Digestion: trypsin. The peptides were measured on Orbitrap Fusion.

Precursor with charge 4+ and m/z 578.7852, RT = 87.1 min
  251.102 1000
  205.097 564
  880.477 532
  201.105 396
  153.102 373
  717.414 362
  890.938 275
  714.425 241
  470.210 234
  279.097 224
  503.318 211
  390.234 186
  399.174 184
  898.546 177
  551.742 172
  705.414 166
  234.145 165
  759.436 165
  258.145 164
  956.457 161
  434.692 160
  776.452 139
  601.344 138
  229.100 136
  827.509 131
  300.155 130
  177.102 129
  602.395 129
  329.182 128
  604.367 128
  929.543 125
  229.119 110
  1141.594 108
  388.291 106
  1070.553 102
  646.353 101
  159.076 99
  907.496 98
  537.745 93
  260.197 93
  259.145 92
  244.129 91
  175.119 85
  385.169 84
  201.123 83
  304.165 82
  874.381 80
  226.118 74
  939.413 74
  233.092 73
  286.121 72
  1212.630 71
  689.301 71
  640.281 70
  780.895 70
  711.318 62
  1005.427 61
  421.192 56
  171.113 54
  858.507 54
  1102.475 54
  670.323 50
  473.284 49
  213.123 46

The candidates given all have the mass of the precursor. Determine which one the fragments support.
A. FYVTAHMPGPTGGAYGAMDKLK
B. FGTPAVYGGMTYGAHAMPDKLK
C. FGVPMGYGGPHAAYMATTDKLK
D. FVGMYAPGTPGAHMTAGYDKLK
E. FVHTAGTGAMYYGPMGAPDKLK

C, FGVPMGYGGPHAAYMATTDKLK. In terms of matched b and y ions, the counts are 3 for A, 4 for B, 16 for C, 5 for D and 3 for E.

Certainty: very high, 99%
Annotated peaks:
260.197 → y2
388.291 → y3
503.318 → y4
604.367 → y5
705.414 → y6
776.452 → y7
907.496 → y8
1070.553 → y9
1141.594 → y10
1212.630 → y11
780.895 → y15++
890.938 → y17++
956.457 → y18++
670.323 → y19+++
205.097 → b2
304.165 → b3
177.102 → a2
286.121 → PMG internal